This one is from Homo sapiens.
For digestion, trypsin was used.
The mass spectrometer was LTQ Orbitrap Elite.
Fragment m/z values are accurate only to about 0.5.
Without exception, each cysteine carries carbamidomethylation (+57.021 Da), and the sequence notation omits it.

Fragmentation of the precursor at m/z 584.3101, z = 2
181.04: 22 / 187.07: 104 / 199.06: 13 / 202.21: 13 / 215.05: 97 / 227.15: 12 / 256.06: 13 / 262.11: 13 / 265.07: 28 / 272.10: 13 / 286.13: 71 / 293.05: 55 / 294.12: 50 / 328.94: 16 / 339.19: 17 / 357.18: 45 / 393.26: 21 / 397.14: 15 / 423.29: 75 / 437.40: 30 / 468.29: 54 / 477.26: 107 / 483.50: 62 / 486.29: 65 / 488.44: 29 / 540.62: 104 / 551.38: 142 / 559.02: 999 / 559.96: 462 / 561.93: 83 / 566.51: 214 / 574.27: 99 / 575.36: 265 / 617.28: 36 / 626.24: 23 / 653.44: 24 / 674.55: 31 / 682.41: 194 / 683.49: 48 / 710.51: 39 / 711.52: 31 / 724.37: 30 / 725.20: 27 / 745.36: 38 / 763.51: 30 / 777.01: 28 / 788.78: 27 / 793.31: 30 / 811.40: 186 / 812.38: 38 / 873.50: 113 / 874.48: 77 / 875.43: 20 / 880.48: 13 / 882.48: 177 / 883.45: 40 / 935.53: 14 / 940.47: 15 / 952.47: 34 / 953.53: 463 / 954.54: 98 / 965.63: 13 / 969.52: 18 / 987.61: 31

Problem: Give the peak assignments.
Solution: y(1) +R[+6.0201] at 181.04, y(3) +EL at 423.29, y(4) +Q at 551.38, y(5) +M at 682.41, y(6) +E at 811.40, y(7) +A at 882.48, y(8) +A at 953.53, y(8)^2+ at 477.26, b(2) +TL at 215.05, b(3) +A at 286.13, b(4) +A at 357.18, b(5) +E at 486.29, b(6) +M at 617.28, b(7) +Q at 745.36, b(9) +EL at 987.61, y(8)-H2O at 935.53, b(4)-H2O at 339.19, b(5)-H2O at 468.29, b(9)-H2O at 969.52, a(2) at 187.07, parent-H2O^2+ at 575.36, y(5) isotope at 683.49, y(6) isotope at 812.38, y(7) isotope at 883.45, y(8) isotope at 954.54

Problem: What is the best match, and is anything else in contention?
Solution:
1. TLAAEMQELR[+6.0201] (99%)

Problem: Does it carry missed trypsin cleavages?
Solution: Count: 0.

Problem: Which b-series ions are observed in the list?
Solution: b2, b3, b4, b5, b6, b7 and b9.

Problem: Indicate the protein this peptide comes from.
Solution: Cell cycle and apoptosis regulator protein 2 (CCAR2, Q8N163), residues 856 to 865.